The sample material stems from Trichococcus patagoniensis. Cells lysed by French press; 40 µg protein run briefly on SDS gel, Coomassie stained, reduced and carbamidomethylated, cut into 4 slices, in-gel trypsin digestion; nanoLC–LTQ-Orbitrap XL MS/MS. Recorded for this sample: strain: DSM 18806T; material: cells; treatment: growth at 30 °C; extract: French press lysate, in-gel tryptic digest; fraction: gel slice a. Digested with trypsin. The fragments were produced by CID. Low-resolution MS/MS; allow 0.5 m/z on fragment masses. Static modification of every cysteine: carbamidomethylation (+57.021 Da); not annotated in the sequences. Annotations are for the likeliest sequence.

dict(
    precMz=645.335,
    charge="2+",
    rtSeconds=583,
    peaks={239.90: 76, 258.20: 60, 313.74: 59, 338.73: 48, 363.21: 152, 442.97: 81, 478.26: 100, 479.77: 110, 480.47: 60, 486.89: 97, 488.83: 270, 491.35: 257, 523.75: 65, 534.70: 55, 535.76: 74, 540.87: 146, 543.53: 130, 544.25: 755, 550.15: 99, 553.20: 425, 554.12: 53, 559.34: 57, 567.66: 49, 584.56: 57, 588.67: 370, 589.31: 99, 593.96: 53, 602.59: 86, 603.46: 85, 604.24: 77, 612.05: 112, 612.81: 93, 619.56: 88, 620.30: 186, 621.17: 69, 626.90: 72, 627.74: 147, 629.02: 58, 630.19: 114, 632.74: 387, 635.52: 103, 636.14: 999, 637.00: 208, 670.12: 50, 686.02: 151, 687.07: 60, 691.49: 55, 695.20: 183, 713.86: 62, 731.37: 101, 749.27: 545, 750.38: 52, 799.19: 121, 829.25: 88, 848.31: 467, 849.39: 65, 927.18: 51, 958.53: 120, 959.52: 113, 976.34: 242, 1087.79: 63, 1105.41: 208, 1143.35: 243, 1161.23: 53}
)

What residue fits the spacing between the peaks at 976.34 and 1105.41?
The two peaks differ by 129.07; this matches glutamate (E), residue mass 129.04.

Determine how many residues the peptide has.
Residue count: 11.

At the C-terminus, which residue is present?
K, that is, lysine.

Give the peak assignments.
mz,ion
363.21,y3
491.35,y4
620.30,y5
749.27,y6
848.31,y7
976.34,y8
488.83,y8(2+)
1105.41,y9
553.20,y9(2+)
588.67,y10(2+)
670.12,b6
799.19,b7
927.18,b8
1143.35,b10
544.25,y9-H2O(2+)
636.14,precursor-H2O(2+)
621.17,y5 M+1
750.38,y6 M+1
849.39,y7 M+1

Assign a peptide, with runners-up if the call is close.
{"LAEQVEEKSEK": "secure"}

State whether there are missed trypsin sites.
1, after K8.

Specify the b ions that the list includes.
b6, b7, b8 and b10.

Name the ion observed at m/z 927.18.
The ion b8 accounts for m/z 927.18: the first 8 residues (LAEQVEEK), charge 1+.

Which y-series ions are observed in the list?
y3, y4, y5, y6, y7, y8, y9 and y10.